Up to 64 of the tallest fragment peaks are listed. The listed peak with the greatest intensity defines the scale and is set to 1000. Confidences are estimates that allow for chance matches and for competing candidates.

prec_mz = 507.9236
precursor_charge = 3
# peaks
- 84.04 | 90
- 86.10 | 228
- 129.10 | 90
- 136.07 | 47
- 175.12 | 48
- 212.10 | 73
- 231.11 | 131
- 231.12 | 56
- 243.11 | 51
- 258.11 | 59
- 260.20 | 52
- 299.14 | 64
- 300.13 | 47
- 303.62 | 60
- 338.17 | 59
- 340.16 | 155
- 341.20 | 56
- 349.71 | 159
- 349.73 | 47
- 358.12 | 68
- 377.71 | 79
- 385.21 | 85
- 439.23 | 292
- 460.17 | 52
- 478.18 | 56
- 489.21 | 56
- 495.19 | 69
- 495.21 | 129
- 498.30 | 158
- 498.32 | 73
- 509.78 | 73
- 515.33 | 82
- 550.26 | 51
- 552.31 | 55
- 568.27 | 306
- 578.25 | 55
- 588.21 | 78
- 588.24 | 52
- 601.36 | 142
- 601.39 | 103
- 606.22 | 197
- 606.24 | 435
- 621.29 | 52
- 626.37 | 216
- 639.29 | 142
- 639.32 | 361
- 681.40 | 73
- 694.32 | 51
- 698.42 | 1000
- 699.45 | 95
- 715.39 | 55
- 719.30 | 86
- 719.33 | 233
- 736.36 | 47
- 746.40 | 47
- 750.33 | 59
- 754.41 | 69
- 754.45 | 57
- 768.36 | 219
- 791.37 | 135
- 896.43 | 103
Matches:
  LRDLQQEAETYR (near certain, 99%)
PTMs: none | Molecular formula: C64H104N20O23 | Precursor mass error: -6.1 ppm | Backbone bonds with an ion: 8 of 11 | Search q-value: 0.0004 | Precursor neutral mass: 1520.749 Da | Stretches of unproven order: L1-D3, T10-Y11
Peaks accounted for:
639.32  y_5
568.27  y_4
439.23  y_3
86.10  immonium L/I
768.36  y_6
626.37  b_5
498.30  b_4
84.04  immonium E-H2O
385.21  b_3
377.71  b_6++
754.41  b_6
750.33  y_6-H2O
621.29  y_5-H2O
550.26  y_4-H2O
175.12  y_1

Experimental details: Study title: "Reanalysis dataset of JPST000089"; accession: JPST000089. The sample derives from Homo sapiens. Conditions of this sample: strain: TIG-120; material: dermal fibroblast cells. For digestion, trypsin was used. Instrument for these spectra: TripleTOF 5600.